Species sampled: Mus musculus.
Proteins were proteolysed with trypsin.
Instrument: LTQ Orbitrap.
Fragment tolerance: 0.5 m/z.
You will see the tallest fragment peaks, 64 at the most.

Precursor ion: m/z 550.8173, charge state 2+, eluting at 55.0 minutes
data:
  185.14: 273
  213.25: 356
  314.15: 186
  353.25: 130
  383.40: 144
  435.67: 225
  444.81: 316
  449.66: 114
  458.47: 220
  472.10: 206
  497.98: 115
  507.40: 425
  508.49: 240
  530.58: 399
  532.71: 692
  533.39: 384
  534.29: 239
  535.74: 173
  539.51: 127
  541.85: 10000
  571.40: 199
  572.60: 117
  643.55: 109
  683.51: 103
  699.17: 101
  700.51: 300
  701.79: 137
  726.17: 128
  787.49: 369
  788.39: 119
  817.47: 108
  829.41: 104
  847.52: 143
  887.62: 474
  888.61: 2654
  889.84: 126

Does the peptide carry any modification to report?
The answer is yes: a heavy SILAC label on K10.

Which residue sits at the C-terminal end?
It is lysine (K).

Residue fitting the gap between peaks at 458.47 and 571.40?
They sit 112.93 apart, and that matches leucine or isoleucine (L/I) (residue mass 113.08).

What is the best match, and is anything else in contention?
VLTSGIFETK(+6) - near certain, 99%

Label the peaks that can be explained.
| m/z | ion |
|---|---|
| 185.14 | a2 |
| 213.25 | b2 |
| 444.81 | y8++ |
| 458.47 | b5 |
| 530.58 | y4 |
| 541.85 | prec-H2O++ |
| 571.40 | b6 |
| 787.49 | y7 |
| 788.39 | y7 13C |
| 847.52 | b8 |
| 888.61 | y8 |

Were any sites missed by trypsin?
Missed cleavages: none.

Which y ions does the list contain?
y4, y7 and y8.